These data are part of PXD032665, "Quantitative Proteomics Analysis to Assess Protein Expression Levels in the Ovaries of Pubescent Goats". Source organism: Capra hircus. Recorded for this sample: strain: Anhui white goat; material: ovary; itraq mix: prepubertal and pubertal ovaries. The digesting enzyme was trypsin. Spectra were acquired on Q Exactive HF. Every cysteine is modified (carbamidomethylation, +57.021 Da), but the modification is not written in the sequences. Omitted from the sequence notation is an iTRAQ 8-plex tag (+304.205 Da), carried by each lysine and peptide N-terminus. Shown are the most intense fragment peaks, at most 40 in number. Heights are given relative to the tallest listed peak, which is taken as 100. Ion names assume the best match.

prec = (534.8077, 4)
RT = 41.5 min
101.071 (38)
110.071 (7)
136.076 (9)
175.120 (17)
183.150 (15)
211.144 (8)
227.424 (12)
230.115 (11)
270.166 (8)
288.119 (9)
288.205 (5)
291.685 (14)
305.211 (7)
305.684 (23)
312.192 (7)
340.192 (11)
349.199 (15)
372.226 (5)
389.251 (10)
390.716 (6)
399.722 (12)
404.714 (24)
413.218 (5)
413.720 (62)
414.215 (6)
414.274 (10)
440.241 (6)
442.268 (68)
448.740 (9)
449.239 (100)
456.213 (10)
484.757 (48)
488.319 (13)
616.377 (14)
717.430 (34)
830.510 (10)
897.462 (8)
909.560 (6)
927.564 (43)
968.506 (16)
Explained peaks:
175.120  y1+ +R
288.205  y2+ +L
389.251  y3+ +T
488.319  y4+ +V
616.377  y5+ +Q
717.430  y6+ +T
830.510  y7+ +L
927.564  y8+ +P
442.268  b1+ +H
270.166  b2++ +P
305.684  b3++ +A
349.199  b4++ +S
413.720  b5++ +E
897.462  b6+ +A
449.239  b6++
968.506  b7+ +A
484.757  b7++
372.226  y3-NH3+
909.560  y8-H2O+
340.192  b4-H2O++
404.714  b5-H2O++
440.241  b6-H2O++
414.274  a1+
183.150  internal-PL-CO
211.144  internal-PL
230.115  internal-TQ
288.119  internal-ASE
312.192  internal-PLT
101.071  imm(Q)
110.071  imm(H)
305.211  intact tag
Top candidate: HPASEAAIQPLTQVTLR (confident)
Modified residues: only the fixed ones; Formula: C87[13C]7H158N27[15N]O28; Precursor error: +0.5 ppm; Explained intensity: 89%; Backbone bonds with an ion: 15 of 16; Protein: Inactive tyrosine-protein kinase 7 (PTK7, A0A452FAW0); Species: Capra hircus; Observed mass: 2135.202 Da